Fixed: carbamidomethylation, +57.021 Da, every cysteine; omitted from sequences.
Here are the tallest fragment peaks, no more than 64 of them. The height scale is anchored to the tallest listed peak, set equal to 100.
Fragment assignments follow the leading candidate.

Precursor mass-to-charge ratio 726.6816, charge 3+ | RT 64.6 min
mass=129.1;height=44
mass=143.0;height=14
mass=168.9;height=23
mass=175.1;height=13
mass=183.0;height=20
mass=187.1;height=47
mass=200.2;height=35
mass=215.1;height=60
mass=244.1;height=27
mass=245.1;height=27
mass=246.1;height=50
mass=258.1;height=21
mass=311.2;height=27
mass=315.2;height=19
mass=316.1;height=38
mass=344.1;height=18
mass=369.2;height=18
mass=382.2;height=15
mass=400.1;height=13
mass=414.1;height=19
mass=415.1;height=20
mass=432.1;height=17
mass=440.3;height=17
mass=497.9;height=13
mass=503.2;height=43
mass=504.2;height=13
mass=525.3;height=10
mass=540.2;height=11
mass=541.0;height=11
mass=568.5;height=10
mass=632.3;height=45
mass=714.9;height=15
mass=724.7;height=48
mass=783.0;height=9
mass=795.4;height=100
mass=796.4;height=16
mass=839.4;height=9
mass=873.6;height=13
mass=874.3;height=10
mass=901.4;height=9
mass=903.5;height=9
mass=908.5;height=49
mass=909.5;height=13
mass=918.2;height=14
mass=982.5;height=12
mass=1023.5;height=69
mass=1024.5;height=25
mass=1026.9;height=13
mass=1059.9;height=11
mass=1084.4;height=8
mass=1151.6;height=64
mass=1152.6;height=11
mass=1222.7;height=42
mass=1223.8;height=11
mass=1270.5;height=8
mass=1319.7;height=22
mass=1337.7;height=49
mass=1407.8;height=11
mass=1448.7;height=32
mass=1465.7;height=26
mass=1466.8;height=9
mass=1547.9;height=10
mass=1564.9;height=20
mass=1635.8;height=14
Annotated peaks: y1 +R at 175.1 | y2 +A at 246.1 | y4 +GE at 432.1 | y5 +A at 503.2 | y6 +E at 632.3 | y7 +Y at 795.4 | y8 +I at 908.5 | y9 +D at 1023.5 | y10 +K at 1151.6 | y11 +A at 1222.7 | y12 +D at 1337.7 | y13 +Q at 1465.7 | y14 +V at 1564.9 | y14++ at 783.0 | y15 +A at 1635.8 | y17++ +AQ at 918.2 | y18++ +E at 982.5 | b2 +VD at 215.1 | b3 +E at 344.1 | b4 +A at 415.1 | b12 at 1270.5 | y4-H2O at 414.1 | y12-H2O at 1319.7 | y13-NH3 at 1448.7 | b5-H2O at 525.3 | a2 at 187.1 | a3 at 316.1 | y5 13C at 504.2 | y7 13C at 796.4 | y8 13C at 909.5 | y9 13C at 1024.5 | y10 13C at 1152.6 | y11 13C at 1223.8 | y13 13C at 1466.8
Likeliest peptide: VDEAQAVQDAKDIYEAGEAR, high, 99%
PTMs: none | Formula: C91H144N26O36 | Error: -0.3 ppm | Matched intensity: 66% | Bonds covered: 17 of 19 | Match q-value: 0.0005 | Taxon: Danio rerio | Residues the ladder does not order: V1-D2, G17-E18

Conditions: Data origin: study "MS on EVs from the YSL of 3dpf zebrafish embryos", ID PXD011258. The sample was prepared from Danio rerio. Protease for the digest: trypsin. Instrument and fragmentation method: LTQ Orbitrap, HCD. Fragment masses are of low resolution, good to about 0.5 m/z.